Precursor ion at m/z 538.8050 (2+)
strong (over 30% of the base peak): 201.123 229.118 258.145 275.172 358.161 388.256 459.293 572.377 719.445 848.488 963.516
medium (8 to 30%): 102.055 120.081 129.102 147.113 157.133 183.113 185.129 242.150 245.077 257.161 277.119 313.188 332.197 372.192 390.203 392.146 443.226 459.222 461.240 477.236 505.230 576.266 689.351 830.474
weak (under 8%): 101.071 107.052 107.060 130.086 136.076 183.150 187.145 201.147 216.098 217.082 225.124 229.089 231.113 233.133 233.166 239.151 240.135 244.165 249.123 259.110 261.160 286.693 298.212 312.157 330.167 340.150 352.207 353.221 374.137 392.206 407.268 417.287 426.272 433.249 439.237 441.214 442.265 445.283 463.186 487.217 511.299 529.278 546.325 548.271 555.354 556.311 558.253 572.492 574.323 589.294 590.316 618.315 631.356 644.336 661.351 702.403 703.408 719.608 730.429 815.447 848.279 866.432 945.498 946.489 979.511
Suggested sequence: LDEFIAIQK
Confidence: 0.99
PTMs: none | Elemental formula: C50H81N11O15 | Theoretical neutral mass: 1075.5914 Da | Mass error: +3.8 ppm | Bonds covered: 8 of 8 | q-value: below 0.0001 | Neutral mass: 1075.595 Da
Ion assignments: imm(Q) (101.071), imm(E) (102.055), imm(F) (120.081), y1-H2O (129.102), y1-NH3 (130.086), y1 (147.113), int(IA-CO) (157.133), int(IA) (185.129), a2 (201.123), int(DE-CO) (217.082), b2 (229.118), int(FI-CO) (233.166), int(IQ) (242.150), int(DE) (245.077), int(EF-CO) (249.123), y2-H2O (257.161), y2-NH3 (258.145), int(EF-H2O) (259.110), int(FI) (261.160), y2 (275.172), int(EF) (277.119), y5 2+ (286.693), int(IAI) (298.212), int(AIQ) (313.188), a3 (330.167), int(FIA) (332.197), b3-H2O (340.150), b3 (358.161), int(EFI-H2O) (372.192), int(DEF-H2O) (374.137), y3 (388.256), int(EFI) (390.203), int(DEF) (392.146), int(IAIQ) (426.272), y4-NH3 (442.265), int(FIAI) (445.283), y4 (459.293), int(EFIA) (461.240), a4 (477.236), b4-H2O (487.217), b4 (505.230), y5-NH3 (555.354), y5 (572.377), a5 (590.316), b5 (618.315), b6 (689.351), y6 (719.445), y7-H2O (830.474), y7 (848.488), y8-H2O (945.498), y8-NH3 (946.489), y8 (963.516)

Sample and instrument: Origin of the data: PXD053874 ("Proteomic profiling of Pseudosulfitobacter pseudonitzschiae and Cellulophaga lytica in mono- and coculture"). Species in the dataset: Cellulophaga lytica and Pseudosulfitobacter pseudonitzschiae. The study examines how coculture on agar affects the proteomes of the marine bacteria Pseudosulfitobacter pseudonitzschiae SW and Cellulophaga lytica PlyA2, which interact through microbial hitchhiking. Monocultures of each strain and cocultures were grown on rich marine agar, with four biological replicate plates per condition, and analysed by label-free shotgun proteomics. Experimental condition: material: cells from agar colonies; medium: RMAR agar (1.2% agar). The enzyme used for digestion was trypsin. Acquired on Orbitrap Exploris 480 with HCD.